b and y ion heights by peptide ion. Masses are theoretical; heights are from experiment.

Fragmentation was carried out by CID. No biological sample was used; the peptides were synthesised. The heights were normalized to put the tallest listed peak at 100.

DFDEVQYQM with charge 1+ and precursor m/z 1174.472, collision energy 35
(897.3625,100.0) [b7]
(1025.4210,71.0) [b8]
(734.2991,25.0) [b6]
(606.2406,19.0) [b5]
(569.2388,16.0) [y4]
(507.1722,7.0) [b4]
(668.3073,5.0) [y5]
(797.3498,3.0) [y6]
(912.3768,3.0) [y7]
(378.1296,2.0) [b3]
(441.1802,2.0) [y3]

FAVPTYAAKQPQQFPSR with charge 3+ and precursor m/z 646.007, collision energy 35
(809.9205,100.0) [y14^2+]
(859.4421,11.0) [y7]
(318.1812,8.0) [b3]
(219.1128,7.0) [b2]
(593.8200,4.0) [y10^2+]
(629.3386,4.0) [y11^2+]
(634.3307,4.0) [y5]
(710.8702,4.0) [y12^2+]
(430.2247,3.0) [y7^2+]
(558.3015,3.0) [y9^2+]
(761.3940,3.0) [y13^2+]
(679.3450,2.0) [b6]
(750.3821,2.0) [b7]
(894.9732,2.0) [y16^2+]
(715.8750,1.0) [b13^2+]

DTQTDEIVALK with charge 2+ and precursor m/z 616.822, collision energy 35
(888.5037,100.0) [y8]
(508.7848,92.0) [y9^2+]
(787.4560,50.0) [y7]
(331.2340,45.0) [y3]
(1086.5314,43.0) [b10]
(902.4102,35.0) [b8]
(430.3024,33.0) [y4]
(1016.5623,28.0) [y9]
(672.4291,25.0) [y6]
(543.3865,18.0) [y5]
(803.3417,17.0) [b7]
(973.4473,17.0) [b9]
(446.1881,16.0) [b4]
(260.1969,11.0) [y2]
(559.3086,10.0) [y10^2+]
(561.2151,8.0) [b5]
(217.0819,6.0) [b2]
(345.1405,6.0) [b3]
(690.2577,6.0) [b6]

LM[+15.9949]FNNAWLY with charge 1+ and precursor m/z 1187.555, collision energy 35
(1006.4815,100.0) [b8]
(893.3975,54.9) [b7]
(707.3181,29.4) [b6]
(636.2810,9.8) [b5]
(927.4359,9.8) [y7]
(780.3675,5.9) [y6]
(522.2381,3.9) [b4]

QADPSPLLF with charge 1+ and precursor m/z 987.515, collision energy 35
(822.4356,100.0) [b8]
(673.3920,59.0) [y6]
(489.3072,34.0) [y4]
(709.3515,20.0) [b7]
(788.4189,20.0) [y7]
(499.2147,6.0) [b5]
(576.3392,2.0) [y5]

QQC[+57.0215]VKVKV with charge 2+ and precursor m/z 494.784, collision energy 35
(436.2446,100.0) [b7^2+]
(246.1812,33.3) [y2]
(473.3446,33.3) [y4]
(732.4437,16.7) [y6]
(743.3868,16.7) [b6]

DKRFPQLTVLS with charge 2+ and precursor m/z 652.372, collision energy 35
(599.8508,100.0) [b10^2+]
(543.3087,79.0) [b9^2+]
(594.8586,56.0) [y10^2+]
(644.3515,47.0) [b5]
(885.4941,22.0) [b7]
(493.7745,21.0) [b8^2+]
(443.2507,12.0) [b7^2+]
(772.4100,12.0) [b6]
(547.2987,10.0) [b4]
(904.5139,9.0) [y8]
(1060.6150,8.0) [y9]
(1085.6102,8.0) [b9]
(530.8111,7.0) [y9^2+]
(532.3341,6.0) [y5]
(757.4454,6.0) [y7]
(986.5418,6.0) [b8]
(219.1339,4.0) [y2]
(400.2303,4.0) [b3]
(244.1292,2.0) [b2]
(386.7086,2.0) [b6^2+]
(419.2500,2.0) [y4]
(660.3926,2.0) [y6]

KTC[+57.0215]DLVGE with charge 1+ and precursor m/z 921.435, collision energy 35
(717.3600,100.0) [b6]
(505.2075,27.0) [b4]
(774.3815,23.0) [b7]
(618.2916,20.0) [b5]
(793.3397,6.0) [y7]
(390.1806,4.0) [b3]
(692.2920,4.0) [y6]

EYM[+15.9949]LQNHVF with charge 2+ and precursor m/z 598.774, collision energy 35
(516.2565,100.0) [y4]
(644.3151,54.9) [y5]
(757.3992,52.4) [y6]
(452.7209,20.7) [y7^2+]
(402.2136,13.4) [y3]
(904.4346,12.2) [y7]
(265.1547,9.8) [y2]
(440.1486,8.5) [b3]
(553.2327,6.1) [b4]
(466.7002,3.7) [b7^2+]
(534.2526,3.7) [y8^2+]
(681.2913,3.7) [b5]
(1031.4615,3.7) [b8]
(293.1132,2.4) [b2]
(795.3342,2.4) [b6]
(932.3931,2.4) [b7]

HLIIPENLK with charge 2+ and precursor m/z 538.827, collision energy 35
(826.5033,100.0) [y7]
(251.1503,49.0) [b2]
(713.4192,31.0) [y6]
(600.3351,27.0) [y5]
(939.5873,17.0) [y8]
(477.3184,15.0) [b4]
(364.2343,14.0) [b3]
(252.1448,6.0) [y4^2+]
(374.2398,4.0) [y3]
(817.4567,4.0) [b7]
(930.5407,4.0) [b8]
(703.4138,3.0) [b6]
(357.2133,1.0) [y6^2+]

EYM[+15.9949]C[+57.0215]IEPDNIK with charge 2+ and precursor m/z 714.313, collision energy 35
(586.3195,100.0) [y5]
(568.2598,18.0) [y9^2+]
(988.4768,18.0) [y8]
(842.3059,15.0) [b6]
(828.4462,9.0) [y7]
(1281.5126,5.0) [b10]
(374.2398,4.0) [y3]
(440.1486,4.0) [b3]
(600.1793,4.0) [b4]
(649.7914,4.0) [y10^2+]
(489.2667,3.0) [y4]
(1135.5122,3.0) [y9]
(260.1969,2.0) [y2]
(358.1847,2.0) [y6^2+]
(494.7420,1.0) [y8^2+]
(1168.4286,1.0) [b9]